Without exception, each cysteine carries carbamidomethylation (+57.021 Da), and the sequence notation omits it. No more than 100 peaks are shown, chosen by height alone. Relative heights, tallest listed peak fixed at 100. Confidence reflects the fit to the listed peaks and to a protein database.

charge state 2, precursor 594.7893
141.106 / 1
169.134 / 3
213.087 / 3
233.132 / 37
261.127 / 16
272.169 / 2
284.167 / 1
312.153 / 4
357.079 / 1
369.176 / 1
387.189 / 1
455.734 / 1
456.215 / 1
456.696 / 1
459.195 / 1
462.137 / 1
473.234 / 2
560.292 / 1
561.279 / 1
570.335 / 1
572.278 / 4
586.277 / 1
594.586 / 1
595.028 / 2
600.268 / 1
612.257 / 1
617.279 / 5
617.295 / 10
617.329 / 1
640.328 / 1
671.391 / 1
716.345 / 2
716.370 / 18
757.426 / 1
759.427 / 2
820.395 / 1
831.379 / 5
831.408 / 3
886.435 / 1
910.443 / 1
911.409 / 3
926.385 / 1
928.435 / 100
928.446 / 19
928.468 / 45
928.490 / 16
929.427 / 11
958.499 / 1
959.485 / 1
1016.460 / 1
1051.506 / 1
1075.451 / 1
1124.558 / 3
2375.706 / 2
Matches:
- M[+15.9949]IPDVGSSNPR, probability 0.99
Modified residues: oxidation on M1; Calculated monoisotopic mass: 1187.5605 Da; Precursor error: +3.0 ppm; Share of listed intensity explained: 34%; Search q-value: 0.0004; Organism: Fasciola hepatica; Measured neutral mass: 1187.564 Da; Residues whose order the peaks leave open: M1-I2, G6-N9, P10-R11
Peak annotations:
233.132,a2
261.127,b2
272.169,y2
369.176,internal PDVG
456.215,y4-NH3
572.278,b5
586.277,parent-NH3 2+
600.268,y6-NH3
617.295,y6
716.370,y7
831.408,y8
910.443,y9-H2O
911.409,y9-NH3
928.446,y9

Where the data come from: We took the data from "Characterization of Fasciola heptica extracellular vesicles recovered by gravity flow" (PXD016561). The sample comes from Fasciola hepatica. Extracellular vesicles from 5 h adult worm excretory-secretory culture, concentrated by gravity flow dialysis (1000 kDa) and 0.2 µm filtered; in-solution trypsin digestion, C18 stage tip, nanoLC-ESI-MS/MS on Orbitrap Fusion, Mascot/Scaffold search. Recorded for this sample: material: extracellular vesicles from excretory-secretory products; time: adult stage, 5 h culture; extract: gravity flow dialysis isolation. The digest was prepared with trypsin.